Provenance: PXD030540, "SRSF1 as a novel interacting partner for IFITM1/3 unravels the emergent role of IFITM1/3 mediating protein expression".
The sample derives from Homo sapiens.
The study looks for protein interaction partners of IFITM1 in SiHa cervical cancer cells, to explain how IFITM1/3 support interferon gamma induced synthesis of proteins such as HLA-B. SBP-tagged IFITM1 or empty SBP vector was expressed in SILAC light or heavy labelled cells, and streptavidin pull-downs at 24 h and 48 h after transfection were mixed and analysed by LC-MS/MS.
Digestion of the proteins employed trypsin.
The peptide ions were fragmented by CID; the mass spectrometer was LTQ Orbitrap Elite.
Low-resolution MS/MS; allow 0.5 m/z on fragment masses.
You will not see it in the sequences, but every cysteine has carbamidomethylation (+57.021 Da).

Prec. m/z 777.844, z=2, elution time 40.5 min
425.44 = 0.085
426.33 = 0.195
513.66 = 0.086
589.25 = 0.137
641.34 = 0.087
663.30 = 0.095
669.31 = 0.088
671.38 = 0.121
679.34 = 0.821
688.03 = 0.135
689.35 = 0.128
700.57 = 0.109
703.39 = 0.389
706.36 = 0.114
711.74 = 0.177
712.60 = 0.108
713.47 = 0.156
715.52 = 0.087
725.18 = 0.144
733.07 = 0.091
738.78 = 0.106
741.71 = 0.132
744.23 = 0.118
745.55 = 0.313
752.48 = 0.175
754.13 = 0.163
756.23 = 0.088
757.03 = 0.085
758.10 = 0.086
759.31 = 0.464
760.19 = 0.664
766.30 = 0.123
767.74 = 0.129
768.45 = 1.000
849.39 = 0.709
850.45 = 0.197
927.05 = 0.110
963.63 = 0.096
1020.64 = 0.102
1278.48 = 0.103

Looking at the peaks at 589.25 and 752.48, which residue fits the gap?
A difference of 163.23 is observed; it matches tyrosine (Y), residue mass 163.06.

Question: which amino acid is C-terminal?
Arginine, symbol R.

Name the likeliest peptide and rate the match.
FEEEGNPYYSSAR[Label:13C(6)]
Confidence: 99%

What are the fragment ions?
mz,ion
425.44,y7++
426.33,y4
589.25,y5
689.35,b6-NH3
706.36,b6
752.48,y6
768.45,p-H2O++
849.39,y7
850.45,y7 iso1
963.63,y8
1020.64,y9

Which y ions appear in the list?
y4, y5, y6, y7, y8 and y9.

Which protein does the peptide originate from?
Methylcrotonoyl-CoA carboxylase beta chain, mitochondrial (MCCC2, Q9HCC0), residues 513 to 525.

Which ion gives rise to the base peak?
Ion: p-H2O++. m/z: 768.45. Corresponds to the whole peptide after loss of water.

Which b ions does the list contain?
b6.